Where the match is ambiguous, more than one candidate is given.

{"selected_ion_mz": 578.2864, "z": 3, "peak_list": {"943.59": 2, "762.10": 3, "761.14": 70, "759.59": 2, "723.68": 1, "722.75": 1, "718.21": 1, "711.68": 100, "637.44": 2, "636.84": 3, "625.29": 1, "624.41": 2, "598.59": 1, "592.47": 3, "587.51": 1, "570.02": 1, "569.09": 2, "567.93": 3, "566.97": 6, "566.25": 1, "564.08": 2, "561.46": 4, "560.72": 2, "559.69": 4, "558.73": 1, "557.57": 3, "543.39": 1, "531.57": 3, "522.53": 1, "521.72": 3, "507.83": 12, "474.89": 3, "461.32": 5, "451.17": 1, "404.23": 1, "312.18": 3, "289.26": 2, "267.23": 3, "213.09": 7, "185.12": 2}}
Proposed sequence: LVVPEGHYFVMGDNR - 0.99
Calculated mass: 1731.8403 Da; Precursor error: -1.7 ppm; Backbone bonds with an ion: 6 of 14; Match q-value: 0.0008; Observed mass: 1731.837 Da
Fragment matches:
y2	289.26
y4	461.32
y5	592.47
y12^2	711.68
y12^3	474.89
y13^2	761.14
y13^3	507.83
b2	213.09
b3	312.18
b9^2	521.72
b11^2	636.84

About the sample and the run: The study covers Bathymodiolus thermophilus and Bathymodiolus azoricus. The sample: material: gill tissue. The protease here was trypsin. Expect fragment mass errors of up to 0.5 m/z.